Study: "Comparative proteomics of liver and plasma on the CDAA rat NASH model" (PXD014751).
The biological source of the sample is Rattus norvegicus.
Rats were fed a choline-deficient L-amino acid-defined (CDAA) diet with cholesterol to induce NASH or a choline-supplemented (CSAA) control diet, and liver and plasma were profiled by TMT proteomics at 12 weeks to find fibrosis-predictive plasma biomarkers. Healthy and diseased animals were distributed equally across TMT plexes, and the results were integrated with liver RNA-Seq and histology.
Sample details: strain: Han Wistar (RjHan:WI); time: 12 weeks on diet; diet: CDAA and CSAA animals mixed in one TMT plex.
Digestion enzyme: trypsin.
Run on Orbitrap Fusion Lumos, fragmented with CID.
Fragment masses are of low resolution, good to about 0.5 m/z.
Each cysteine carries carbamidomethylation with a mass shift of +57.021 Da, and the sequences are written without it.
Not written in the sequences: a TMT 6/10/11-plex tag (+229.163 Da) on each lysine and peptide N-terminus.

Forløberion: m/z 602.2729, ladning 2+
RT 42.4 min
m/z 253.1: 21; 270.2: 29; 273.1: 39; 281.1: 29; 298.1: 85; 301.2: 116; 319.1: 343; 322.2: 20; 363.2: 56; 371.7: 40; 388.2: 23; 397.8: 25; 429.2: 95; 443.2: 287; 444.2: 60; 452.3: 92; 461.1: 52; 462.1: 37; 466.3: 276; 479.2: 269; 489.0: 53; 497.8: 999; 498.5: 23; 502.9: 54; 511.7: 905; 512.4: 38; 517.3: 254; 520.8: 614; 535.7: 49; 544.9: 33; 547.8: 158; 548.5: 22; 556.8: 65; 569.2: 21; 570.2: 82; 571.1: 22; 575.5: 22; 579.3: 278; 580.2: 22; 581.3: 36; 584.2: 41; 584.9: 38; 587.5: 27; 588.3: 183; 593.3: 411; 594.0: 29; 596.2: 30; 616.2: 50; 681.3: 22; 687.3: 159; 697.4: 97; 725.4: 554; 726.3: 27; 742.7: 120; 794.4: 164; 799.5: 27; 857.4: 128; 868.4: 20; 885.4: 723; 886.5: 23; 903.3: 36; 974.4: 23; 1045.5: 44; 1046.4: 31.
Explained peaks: y2 +HY (319.1) | y3 +C (479.2) | y4 +H (616.2) | y5 +A (687.3) | y7 +SE (903.3) | y7++ (452.3) | b1 +A (301.2) | b2 +S (388.2) | b3 +E (517.3) | b4 +A (588.3) | b5 +H (725.4) | b6 +C (885.4) | b7++ +H (511.7) | y3-H2O (461.1) | b4-H2O (570.2) | a1 (273.1) | a5 (697.4) | a6 (857.4) | b6++ or y7-H2O++ (443.2) | p-H2O++ (593.3) | b4-H2O M+1 (571.1) | b5 M+1 (726.3) | b6 M+1 (886.5)
Call: ASEAHCHY
Estimated confidence: near certain
Elemental formula: C48[13C]4H75N14[15N]O16S; Intensity explained: 56%; Cleavages seen: 7 of 7; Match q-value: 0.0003; Protein: Peroxisomal acyl-coenzyme A oxidase 1 (Acox1, P07872); Location: 526-533; Peptide ends: one end was not made by the enzyme; Residues whose order the peaks leave open: none